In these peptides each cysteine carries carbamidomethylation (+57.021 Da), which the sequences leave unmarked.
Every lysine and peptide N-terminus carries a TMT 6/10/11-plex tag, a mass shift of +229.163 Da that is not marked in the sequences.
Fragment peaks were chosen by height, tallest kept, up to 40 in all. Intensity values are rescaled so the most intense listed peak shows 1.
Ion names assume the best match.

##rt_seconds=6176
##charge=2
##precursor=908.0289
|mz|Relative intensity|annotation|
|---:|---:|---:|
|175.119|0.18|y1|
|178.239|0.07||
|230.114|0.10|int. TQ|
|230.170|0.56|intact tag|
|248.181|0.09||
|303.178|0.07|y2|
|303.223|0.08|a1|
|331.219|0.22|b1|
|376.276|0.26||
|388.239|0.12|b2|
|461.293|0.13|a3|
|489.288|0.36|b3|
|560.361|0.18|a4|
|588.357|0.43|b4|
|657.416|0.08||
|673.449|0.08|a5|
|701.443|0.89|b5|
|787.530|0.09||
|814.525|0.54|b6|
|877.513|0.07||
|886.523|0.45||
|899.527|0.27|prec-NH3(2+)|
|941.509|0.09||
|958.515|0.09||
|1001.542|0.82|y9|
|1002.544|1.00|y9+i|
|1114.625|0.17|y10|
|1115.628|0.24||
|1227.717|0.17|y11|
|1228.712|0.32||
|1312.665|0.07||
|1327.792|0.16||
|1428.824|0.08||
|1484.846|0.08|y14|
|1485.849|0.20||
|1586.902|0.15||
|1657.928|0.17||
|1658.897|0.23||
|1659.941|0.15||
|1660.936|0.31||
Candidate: TGTVLIPGTTQLTQR (confident, 99%)
Modifications: only the fixed ones; Molecular formula: C76[13C]4H140N21[15N]O25; Calculated monoisotopic mass: 1814.0465 Da; Error: -1.8 ppm; Intensity explained: 66%; Bonds covered: 8 of 14; Protein match: medium-chain acyl-CoA ligase (ACSM3, A0ABI7Z2V9); Observed mass: 1814.043 Da; Residues the ladder does not order: P7-T13

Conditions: The sample was obtained from Felis catus. Experimental condition: material: kidney cortex. The protein sample was treated with trypsin for digestion. Data were collected on Orbitrap Fusion Lumos.